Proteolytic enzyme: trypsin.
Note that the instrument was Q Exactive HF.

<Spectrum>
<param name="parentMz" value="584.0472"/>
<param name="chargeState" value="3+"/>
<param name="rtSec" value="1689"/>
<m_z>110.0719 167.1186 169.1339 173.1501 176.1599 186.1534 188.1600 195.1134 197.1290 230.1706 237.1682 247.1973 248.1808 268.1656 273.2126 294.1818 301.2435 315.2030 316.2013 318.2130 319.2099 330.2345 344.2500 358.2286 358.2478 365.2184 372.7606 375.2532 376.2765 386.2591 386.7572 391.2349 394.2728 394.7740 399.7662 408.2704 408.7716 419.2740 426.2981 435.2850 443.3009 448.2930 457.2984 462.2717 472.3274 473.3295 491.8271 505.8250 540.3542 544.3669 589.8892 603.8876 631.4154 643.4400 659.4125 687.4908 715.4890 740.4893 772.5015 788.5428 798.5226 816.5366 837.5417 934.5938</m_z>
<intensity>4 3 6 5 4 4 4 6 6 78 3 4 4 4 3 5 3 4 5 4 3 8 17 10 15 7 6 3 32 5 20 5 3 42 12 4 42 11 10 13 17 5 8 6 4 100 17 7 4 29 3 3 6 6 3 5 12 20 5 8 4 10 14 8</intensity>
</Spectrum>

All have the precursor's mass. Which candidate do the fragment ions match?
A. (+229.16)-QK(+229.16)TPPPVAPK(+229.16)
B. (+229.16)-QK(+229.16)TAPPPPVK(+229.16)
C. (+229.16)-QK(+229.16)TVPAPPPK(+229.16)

Choice A ((+229.16)-QK(+229.16)TPPPVAPK(+229.16)).

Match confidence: 99%
Annotation:
mz,ion
376.2765,y1
473.3295,y2
237.1682,y2^2
544.3669,y3
643.4400,y4
740.4893,y5
837.5417,y6
419.2740,y6^2
934.5938,y7
358.2286,b1
715.4890,b2
358.2478,b2^2
816.5366,b3
408.7716,b3^2
457.2984,b4^2
505.8250,b5^2
603.8876,b7^2
798.5226,b3-H2O
399.7662,b3-H2O^2
448.2930,b4-H2O^2
330.2345,a1
687.4908,a2
788.5428,a3
167.1186,internal PP-CO
169.1339,internal PV-CO
195.1134,internal PP
197.1290,internal PV
268.1656,internal PVA
294.1818,internal PPV
365.2184,internal PPVA
391.2349,internal PPPV
462.2717,internal PPPVA
230.1706,cleaved tag